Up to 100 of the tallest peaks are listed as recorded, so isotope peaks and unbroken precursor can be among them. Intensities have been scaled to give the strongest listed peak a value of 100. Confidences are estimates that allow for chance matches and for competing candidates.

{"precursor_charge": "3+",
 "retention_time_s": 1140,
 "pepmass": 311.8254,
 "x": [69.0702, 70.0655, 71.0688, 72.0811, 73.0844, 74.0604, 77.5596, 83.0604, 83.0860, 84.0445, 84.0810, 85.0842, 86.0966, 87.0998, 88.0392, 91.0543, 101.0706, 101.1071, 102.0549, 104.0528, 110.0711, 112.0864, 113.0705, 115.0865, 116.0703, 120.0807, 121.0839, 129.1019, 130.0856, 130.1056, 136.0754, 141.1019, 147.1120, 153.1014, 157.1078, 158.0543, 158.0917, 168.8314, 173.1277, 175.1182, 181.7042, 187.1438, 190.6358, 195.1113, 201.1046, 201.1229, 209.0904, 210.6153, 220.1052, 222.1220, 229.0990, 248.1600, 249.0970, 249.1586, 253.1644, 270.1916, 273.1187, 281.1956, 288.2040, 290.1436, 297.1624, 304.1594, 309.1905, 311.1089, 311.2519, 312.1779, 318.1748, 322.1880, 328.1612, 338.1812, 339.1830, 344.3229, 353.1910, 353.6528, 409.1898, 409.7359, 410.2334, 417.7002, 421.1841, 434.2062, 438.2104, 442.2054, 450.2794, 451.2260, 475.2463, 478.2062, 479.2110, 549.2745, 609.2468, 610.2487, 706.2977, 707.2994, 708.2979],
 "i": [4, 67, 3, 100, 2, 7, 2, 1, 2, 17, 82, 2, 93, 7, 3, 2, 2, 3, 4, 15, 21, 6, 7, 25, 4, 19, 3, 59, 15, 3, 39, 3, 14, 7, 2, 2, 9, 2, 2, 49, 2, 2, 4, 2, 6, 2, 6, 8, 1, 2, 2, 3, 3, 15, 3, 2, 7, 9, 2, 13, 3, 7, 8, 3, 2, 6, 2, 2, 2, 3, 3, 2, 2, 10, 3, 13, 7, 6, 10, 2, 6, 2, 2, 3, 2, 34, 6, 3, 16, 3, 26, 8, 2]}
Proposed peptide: VKPMGMDR
Match probability: 0.99
Modified residues: none
Elemental formula: C38H68N12O11S2
Calculated mass: 932.4572 Da
Explained intensity: 49%
Cleavages seen: 7 of 7
Assignments:
P immonium: 70.07
P immonium M+1: 71.07
V immonium: 72.08
V immonium M+1: 73.08
K-NH3 immonium: 84.08
K-NH3 immonium M+1: 85.08
D immonium: 88.04
K immonium: 101.11
M immonium: 104.05
R-NH3 immonium: 112.09
y1-H2O+: 157.11
y1-NH3+: 158.09
y1+: 175.12
y2-NH3+: 273.12
y2+: 290.14
y6++: 353.65
y7-NH3++: 409.19
y7++: 417.70
y3+: 421.18
y4+: 478.21
y4+ M+1: 479.21
y5+: 609.25
y5+ M+1: 610.25
y6+: 706.30
y6+ M+1: 707.30
y6+ M+2: 708.30

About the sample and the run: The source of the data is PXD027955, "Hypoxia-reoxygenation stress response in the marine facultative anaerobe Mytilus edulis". Origin (species): Mytilus edulis. Protein cleavage by trypsin. The measurements were made on Q Exactive.